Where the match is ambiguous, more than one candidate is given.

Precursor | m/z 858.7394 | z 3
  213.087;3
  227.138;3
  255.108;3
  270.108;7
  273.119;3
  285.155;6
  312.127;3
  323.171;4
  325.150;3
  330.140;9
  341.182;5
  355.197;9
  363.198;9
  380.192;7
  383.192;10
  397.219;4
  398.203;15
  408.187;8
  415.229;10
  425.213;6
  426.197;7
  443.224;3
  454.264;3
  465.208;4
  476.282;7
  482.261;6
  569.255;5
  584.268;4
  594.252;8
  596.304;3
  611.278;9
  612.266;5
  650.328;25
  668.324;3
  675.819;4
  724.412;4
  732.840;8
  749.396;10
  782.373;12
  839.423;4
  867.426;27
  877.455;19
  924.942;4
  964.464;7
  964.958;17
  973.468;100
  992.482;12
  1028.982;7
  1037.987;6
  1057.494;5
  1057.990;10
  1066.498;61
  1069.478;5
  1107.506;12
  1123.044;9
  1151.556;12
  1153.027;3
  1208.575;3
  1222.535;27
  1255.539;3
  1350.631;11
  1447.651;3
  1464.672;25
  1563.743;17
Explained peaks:
213.087 internal PD
255.108 b3-H2O
270.108 internal PDG
273.119 b3
285.155 internal NGL
312.127 b4-H2O
330.140 b4
363.198 y3
383.192 internal PDGI
415.229 a5
425.213 b5-H2O
426.197 b5-NH3
443.224 b5
476.282 y4
482.261 internal PDGIV
596.304 internal PDGIVN
611.278 b7-H2O
612.266 b7-NH3
650.328 y5
668.324 b14-NH3 2+
675.819 y11 2+
732.840 y12 2+
749.396 y6
782.373 y13 2+
867.426 y15 2+
877.455 y7
924.942 y16 2+
964.464 y17-H2O 2+
964.958 y17-NH3 2+
973.468 y17 2+
992.482 y8
1028.982 y18-H2O 2+
1037.987 y18 2+
1057.494 y19-H2O 2+
1057.990 y19-NH3 2+
1066.498 y19 2+
1107.506 y9
1123.044 y20 2+
1151.556 y21 2+
1208.575 y22 2+
1222.535 y10
1350.631 y11
1447.651 y12-NH3
1464.672 y12
1563.743 y13
Putative peptide: GTNGLGEPDGIVNKDDDQVC[Propionamide]LSTR 0.90
PTMs: propionamide on C20 | Formula: C104H172N32O42S | Precursor mass error: -2.5 ppm | Share of listed intensity explained: 85% | Cleavages seen: 19 of 23 | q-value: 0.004 | Protein match: TonB-dependent receptor, plug (PBR_1734, D8DW13) | Observed mass: 2573.196 Da | Stretches of unproven order: G1-T2, G10-I11, S22-R24

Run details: Organism: Segatella baroniae B14. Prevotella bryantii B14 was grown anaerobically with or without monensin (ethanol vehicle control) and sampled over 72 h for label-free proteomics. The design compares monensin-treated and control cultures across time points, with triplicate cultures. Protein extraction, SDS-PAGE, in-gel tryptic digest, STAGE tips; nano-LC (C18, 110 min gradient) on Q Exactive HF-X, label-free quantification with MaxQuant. Experimental condition: strain: B14; material: cells; medium: M2-B. Protein digestion was performed with trypsin. Peptides were fragmented with HCD.